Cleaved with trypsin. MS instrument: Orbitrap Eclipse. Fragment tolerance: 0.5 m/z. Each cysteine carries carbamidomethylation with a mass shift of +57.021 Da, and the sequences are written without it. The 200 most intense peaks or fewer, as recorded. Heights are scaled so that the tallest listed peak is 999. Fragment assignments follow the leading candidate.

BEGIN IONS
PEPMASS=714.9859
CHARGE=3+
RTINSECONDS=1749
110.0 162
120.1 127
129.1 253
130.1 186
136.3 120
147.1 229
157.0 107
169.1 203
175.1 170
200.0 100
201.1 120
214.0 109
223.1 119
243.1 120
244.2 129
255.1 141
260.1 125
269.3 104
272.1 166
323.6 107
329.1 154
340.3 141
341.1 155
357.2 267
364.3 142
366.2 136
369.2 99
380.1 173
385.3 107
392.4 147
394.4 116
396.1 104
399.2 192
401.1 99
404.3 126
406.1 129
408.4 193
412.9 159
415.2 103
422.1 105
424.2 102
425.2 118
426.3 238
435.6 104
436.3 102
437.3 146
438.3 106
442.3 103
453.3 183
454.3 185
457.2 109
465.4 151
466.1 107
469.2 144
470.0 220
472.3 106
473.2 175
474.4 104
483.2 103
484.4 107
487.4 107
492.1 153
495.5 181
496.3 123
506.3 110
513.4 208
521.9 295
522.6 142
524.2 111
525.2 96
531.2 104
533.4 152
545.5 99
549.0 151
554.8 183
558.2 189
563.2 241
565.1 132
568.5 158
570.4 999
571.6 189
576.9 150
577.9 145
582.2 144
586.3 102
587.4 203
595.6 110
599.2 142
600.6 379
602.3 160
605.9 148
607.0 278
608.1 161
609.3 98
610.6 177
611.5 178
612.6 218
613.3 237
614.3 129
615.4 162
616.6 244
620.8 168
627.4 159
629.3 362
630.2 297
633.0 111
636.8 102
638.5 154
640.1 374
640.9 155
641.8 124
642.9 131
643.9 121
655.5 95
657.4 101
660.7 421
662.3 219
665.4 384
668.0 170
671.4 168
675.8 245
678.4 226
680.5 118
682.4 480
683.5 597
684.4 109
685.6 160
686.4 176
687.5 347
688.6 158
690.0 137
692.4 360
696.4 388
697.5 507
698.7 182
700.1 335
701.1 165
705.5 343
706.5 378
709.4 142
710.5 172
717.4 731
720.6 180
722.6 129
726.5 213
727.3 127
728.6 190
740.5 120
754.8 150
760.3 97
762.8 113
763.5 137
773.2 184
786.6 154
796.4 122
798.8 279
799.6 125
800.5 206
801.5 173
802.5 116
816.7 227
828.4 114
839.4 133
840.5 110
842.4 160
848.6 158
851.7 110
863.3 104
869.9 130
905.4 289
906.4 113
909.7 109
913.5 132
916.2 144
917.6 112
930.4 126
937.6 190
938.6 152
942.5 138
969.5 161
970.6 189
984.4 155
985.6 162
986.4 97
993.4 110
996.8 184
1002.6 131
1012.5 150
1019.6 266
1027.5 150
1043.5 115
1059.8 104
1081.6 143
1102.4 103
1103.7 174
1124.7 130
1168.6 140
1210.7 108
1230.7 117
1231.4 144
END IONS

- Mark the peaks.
  175.1 -> y1; 329.1 -> y3; 426.3 -> y4; 513.4 -> y5; 570.4 -> y6; 717.4 -> y7; 913.5 -> y9; 970.6 -> y10; 1027.5 -> y11; 1124.7 -> y12; 692.4 -> y15++; 760.3 -> b7; 110.0 -> imm(H); 120.1 -> imm(F)

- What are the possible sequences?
  NCGM(ox)SHGSTAPGGPVFGSPPGR 99%

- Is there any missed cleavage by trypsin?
  No, none.

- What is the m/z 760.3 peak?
  m/z 760.3 corresponds to b7, i.e. the first 7 residues (NCGMSHG), charge 1+.

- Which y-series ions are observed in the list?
  y1, y3, y4, y5, y6, y7, y9, y10, y11, y12 and y15.

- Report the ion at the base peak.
  The peak at m/z 570.4 is assigned to y6, which represents the last 6 residues (GSPPGR), charge 1+.